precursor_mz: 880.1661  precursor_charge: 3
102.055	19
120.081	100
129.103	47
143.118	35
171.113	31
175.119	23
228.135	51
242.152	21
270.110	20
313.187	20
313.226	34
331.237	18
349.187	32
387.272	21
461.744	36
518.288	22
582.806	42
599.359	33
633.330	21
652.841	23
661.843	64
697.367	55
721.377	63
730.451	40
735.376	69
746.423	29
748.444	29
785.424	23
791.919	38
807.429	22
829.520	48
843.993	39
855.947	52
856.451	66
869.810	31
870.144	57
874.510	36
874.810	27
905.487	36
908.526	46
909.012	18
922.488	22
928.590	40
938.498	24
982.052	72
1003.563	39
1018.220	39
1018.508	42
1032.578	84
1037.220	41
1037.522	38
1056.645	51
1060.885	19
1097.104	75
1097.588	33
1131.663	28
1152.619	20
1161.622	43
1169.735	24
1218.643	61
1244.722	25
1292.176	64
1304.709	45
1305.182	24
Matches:
- VTADRLEHLETGFLQVVSQAILAK, high
Modified residues: none
Formula: C118H196N32O36
Intensity explained: 38%
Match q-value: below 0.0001
Source protein: Spore protein YkvP/CgeB glycosyl transferase-like domain-containing protein (Dvul_1614, A0A0H3A8J7)
Position in protein: 74-97
Protein's organism: Nitratidesulfovibrio vulgaris
Neutral mass: 2637.476 Da
Residues whose order the peaks leave open: V1-E7, S18-I21, L22-K24
Peak labels: y(3) 331.237, y(7) 730.451, y(8) 829.520, y(9) 928.590, y(10) 1056.645, y(11) 1169.735, b(7) 785.424, b(8) 922.488, b(8)^2 461.744, b(9)^2 518.288, b(10)^2 582.806, b(11)^2 633.330, b(12)^2 661.843, b(13)^2 735.376, b(14)^2 791.919, b(15)^2 855.947, b(16)^2 905.487, y(1)-18 129.103, y(3)-18 313.226, b(12)-18^2 652.841, internal-QAI 313.187, immonium E 102.055, immonium F 120.081, b(15)^2 isotope 856.451
Another precursor seems to contribute: VAGIAGPGDSLFNEETFETLEVLKEKFPDLVR (4+), giving b(2) 171.113, y(1) 175.119, b(3) 228.135, y(3) 387.272, y(5) 599.359, y(6) 746.423, b(11) 938.498, y(8) 1003.563, y(9) 1131.663

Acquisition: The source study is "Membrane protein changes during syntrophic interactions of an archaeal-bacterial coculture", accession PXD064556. The study covers Nitratidesulfovibrio vulgaris str. Hildenborough and Methanococcus maripaludis S2. Sample details: material: whole cells; medium: CCMA medium, anaerobic, 37 °C; time: stationary phase. Digestion: trypsin. Instrument: Orbitrap Exploris 480, HCD.